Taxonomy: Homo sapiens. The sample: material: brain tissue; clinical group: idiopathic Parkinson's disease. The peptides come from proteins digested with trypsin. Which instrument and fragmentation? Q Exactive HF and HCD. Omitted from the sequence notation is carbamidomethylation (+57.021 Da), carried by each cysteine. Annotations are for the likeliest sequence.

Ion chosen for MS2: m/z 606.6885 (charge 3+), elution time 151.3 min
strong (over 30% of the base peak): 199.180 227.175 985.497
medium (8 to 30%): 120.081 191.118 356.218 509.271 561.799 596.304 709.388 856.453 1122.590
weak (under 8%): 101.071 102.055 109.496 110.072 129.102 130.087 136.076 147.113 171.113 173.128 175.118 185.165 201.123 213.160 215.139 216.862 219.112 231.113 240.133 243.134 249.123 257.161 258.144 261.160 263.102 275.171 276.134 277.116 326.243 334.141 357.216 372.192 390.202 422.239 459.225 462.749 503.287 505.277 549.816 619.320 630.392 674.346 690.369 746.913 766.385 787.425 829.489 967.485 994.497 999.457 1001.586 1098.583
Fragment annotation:
ion	m/z
y1 +R	175.118
y6	674.346
y7 +L	787.425
y8 2+ +H	462.749
y10 +PT	1122.590
y10 2+	561.799
y13 2+ +SGI	690.369
y14 2+ +I	746.913
b2 +LL	227.175
b3 +V	326.243
y2-NH3	257.161
a2	199.180
internal-ISG-H2O	240.133
internal-ISG	258.144
internal-VISG	357.216
imm(E)	102.055
imm(H)	110.072
Candidate: LLVISGIPTHLDEGVVR
P(correct): 99%
Elemental formula: C82H140N22O24 | Theoretical neutral mass: 1817.0411 Da | Bonds covered: 8 of 16 | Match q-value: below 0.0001 | Species: Homo sapiens | Observed mass: 1817.044 Da | Stretches of unproven order: S5-I7, P8-T9, D12-V16
Apparently also in the isolation window: AFDLFNPNFK, 2+, precursor 606.81. Ions: y1 147.113, b2 219.112, b3 334.141, y4 505.277, y5 619.320, y6 766.385, y8 994.497